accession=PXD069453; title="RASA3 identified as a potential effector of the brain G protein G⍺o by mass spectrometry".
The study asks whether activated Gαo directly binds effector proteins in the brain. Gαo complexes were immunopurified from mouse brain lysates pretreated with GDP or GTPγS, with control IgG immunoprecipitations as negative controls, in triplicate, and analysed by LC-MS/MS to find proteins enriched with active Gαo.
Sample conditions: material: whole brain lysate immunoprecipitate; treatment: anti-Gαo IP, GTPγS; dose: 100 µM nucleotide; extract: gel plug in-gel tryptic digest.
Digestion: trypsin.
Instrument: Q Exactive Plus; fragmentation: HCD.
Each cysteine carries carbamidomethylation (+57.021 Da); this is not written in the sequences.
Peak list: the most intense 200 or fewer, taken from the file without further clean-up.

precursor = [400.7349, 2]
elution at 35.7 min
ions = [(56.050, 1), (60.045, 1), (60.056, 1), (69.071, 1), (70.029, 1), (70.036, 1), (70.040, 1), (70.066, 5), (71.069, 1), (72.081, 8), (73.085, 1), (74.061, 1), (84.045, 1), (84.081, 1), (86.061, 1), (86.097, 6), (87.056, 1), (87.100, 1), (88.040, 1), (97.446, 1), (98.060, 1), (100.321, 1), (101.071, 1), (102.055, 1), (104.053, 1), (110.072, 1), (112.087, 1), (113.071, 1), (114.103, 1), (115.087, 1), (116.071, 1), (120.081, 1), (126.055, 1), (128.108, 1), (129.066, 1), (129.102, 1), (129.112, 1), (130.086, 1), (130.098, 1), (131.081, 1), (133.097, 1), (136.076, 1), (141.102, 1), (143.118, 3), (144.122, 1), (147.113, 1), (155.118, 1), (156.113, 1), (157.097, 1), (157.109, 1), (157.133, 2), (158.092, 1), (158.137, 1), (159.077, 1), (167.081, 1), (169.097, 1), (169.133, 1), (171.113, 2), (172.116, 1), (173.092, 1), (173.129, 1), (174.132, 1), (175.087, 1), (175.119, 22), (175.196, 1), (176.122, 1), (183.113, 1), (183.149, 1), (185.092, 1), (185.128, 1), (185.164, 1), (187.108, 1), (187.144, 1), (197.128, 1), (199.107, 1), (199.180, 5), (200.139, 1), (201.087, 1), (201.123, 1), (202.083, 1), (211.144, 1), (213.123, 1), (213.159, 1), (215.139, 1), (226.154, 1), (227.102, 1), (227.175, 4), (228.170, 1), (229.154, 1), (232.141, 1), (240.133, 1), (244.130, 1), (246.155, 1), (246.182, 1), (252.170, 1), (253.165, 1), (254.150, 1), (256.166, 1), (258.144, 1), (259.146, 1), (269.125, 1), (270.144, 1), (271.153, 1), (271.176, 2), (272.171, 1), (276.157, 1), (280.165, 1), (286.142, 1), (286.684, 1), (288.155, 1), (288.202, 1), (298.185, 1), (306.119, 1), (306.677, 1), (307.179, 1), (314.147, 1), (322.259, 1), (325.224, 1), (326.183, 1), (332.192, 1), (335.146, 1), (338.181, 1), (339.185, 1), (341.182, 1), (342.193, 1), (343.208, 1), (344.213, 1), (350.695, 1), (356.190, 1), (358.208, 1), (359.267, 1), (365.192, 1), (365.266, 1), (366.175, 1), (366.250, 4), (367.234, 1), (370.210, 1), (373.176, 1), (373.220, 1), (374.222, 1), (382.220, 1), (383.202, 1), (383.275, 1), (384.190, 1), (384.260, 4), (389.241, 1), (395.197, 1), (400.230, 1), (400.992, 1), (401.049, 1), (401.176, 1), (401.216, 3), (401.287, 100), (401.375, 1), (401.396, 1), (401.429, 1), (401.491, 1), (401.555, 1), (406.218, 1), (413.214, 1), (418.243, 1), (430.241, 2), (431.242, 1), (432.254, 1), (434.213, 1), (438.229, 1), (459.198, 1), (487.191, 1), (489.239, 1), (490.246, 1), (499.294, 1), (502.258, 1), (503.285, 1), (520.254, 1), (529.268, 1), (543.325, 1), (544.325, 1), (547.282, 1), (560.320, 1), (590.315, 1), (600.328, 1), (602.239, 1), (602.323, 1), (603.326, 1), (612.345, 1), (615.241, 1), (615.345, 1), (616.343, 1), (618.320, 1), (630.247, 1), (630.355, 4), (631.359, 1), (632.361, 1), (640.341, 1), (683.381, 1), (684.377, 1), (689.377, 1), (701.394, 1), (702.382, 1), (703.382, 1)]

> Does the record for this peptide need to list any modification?
No modifications to list.

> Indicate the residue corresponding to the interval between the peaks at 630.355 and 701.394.
The observed gap, 71.039, agrees with the residue mass of alanine (A), 71.037.

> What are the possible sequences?
VASLSPAR
Confidence: 0.99
Competing matches: none

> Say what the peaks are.
175.119 = y1+ | 72.081 = imm. V | 86.097 = imm. L/I | 70.066 = imm. P | 630.355 = y6+ | 143.118 = a2+ | 171.113 = b2+ | 430.241 = y4+ | 158.092 = y1-NH3+ | 631.359 = y6+ isotope | 701.394 = y7+ | 173.129 = internal SL-CO | 343.208 = y3+ | 543.325 = y5+ | 258.144 = b3+ | 112.087 = imm. R-NH3 | 157.097 = internal SP-CO | 201.123 = internal SL | 185.092 = internal SP | 326.183 = y3-NH3+ | 240.133 = b3-H2O+ | 157.109 = y1-H2O+ | 60.045 = imm. S | 431.242 = y4+ isotope | 306.677 = y6-H2O++ | 167.081 = internal SP-H2O | 413.214 = y4-NH3+ | 544.325 = y5+ isotope | 342.193 = y7-H2O++ | 73.085 = imm. V isotope | 144.122 = a2+ isotope | 159.077 = internal AS | 183.113 = internal SL-H2O | 87.100 = imm. L/I isotope | 71.069 = imm. P isotope | 172.116 = b2+ isotope | 683.381 = y7-H2O+ | 141.102 = internal PA-CO | 612.345 = y6-H2O+ | 632.361 = y6+ 2nd isotope | 344.213 = y3+ isotope | 307.179 = y6-H2O++ isotope | 169.097 = internal PA | 246.155 = y2+ | 129.112 = imm. R | 259.146 = b3+ isotope | 131.081 = internal AS-CO | 174.132 = internal SL-CO isotope | 270.144 = internal SLS-H2O | 288.155 = internal SLS | 176.122 = y1+ isotope

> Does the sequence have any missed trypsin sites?
Count: 0.

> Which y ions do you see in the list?
y1, y2, y3, y4, y5, y6 and y7.

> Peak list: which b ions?
b2 and b3.